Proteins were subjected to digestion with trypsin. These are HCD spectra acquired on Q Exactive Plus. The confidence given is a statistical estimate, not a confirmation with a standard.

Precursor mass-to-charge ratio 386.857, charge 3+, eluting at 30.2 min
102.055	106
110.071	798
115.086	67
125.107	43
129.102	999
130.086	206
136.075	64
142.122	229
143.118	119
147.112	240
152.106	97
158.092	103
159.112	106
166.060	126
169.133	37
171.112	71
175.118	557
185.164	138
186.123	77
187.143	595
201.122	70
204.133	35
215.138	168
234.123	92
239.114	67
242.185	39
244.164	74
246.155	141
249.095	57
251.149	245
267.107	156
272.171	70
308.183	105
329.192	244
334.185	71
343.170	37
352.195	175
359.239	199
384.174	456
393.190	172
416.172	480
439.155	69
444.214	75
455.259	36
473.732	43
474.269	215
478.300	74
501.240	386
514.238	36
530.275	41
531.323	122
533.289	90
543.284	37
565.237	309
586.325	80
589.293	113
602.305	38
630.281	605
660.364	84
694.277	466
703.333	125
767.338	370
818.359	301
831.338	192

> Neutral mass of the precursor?
By the relation M = (m/z − 1.00728) × 3, M is 1157.549 Da.

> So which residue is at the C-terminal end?
It is arginine (R).

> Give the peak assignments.
m/z 175.12: y1 +R
m/z 393.19: y3 +AM[+15.9949]
m/z 565.24: y5 +GD
m/z 694.28: y6 +E
m/z 831.34: y7 +H
m/z 416.17: y7++
m/z 215.14: b2 +LT
m/z 158.09: y1-NH3
m/z 329.19: y3-CH4SO
m/z 501.24: y5-CH4SO
m/z 630.28: y6-CH4SO
m/z 767.34: y7-CH4SO
m/z 384.17: y7-CH4SO++
m/z 187.14: a2
m/z 334.19: int TIH-H2O
m/z 352.20: int TIH
m/z 439.16: int HEGD
m/z 102.06: immonium E
m/z 110.07: immonium H

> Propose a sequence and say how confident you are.
LTIHEGDAM[+15.9949]R 99%

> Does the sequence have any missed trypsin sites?
There are none.